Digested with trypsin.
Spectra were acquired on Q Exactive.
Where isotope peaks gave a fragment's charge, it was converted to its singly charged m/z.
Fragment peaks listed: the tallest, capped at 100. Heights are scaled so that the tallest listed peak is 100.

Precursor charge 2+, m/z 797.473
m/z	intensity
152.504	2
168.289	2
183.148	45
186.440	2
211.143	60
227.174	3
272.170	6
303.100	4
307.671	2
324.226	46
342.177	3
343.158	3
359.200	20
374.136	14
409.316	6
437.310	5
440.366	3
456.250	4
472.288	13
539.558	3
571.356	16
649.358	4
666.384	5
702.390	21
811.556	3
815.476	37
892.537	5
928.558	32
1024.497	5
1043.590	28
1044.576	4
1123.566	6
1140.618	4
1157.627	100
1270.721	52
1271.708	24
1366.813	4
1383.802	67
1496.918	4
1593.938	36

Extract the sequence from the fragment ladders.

With a charge of 2+, the precursor at m/z 797.473 amounts to 1592.931 Da as a neutral molecule.

The y ladder begins at 19.018 (water plus a proton) and is read from the C-terminus:
y2 272.170: +253.152 = perhaps P + R (order unknown)
y3 359.200: +87.030 = S
y4 472.288: +113.088 = L/I
y5 571.356: +99.068 = V
y6 702.390: +131.034 = M
y7 815.476: +113.086 = L/I
y8 928.558: +113.082 = L/I
y9 1043.590: +115.032 = D
y10 1157.627: +114.037 = N
y11 1270.721: +113.094 = L/I
y12 1383.802: +113.081 = L/I
What remains between the final y ion and the whole peptide (MH+)? 210.14 = perhaps L/I + P (order unknown)

Stepping through the b ions from the N-terminus, beginning from a proton (1.007):
b2 211.143: +210.136 = perhaps L/I + P (order unknown)
b3 324.226: +113.083 = L/I
b4 437.310: +113.084 = L/I
b6 666.384: +229.074 = perhaps D + N (order unknown)
b8 892.537: +226.153 = tentatively L/I + L/I

The steps fix [gap 210.136]LLNDLLMVLS[gap 253.152], where a mass stands for residues that they leave open. L is written for L/I.

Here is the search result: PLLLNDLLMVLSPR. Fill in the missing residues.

210.136: PL, 210.137 by calculation
253.152: PR, 253.154 by calculation
Its calculated mass is 1592.932 Da, and the precursor gives 1592.931.

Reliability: 99%
Marked peaks: 1157.627 [y10], 1383.802 [y12], 211.143 [b2], 1270.721 [y11], 324.226 [b3], 183.148 [a2], 815.476 [y7], 1593.938 [precursor], 928.558 [y8], 1043.590 [y9], 702.390 [y6], 359.200 [y3], 571.356 [y5], 472.288 [y4], 272.170 [y2], 409.316 [a4], 437.310 [b4], 666.384 [b6], 892.537 [b8], 1140.618 [y10-NH3], 649.358 [b6-NH3], 227.174 [internal-LL], 343.158 [internal-LND], 342.177 [y3-NH3]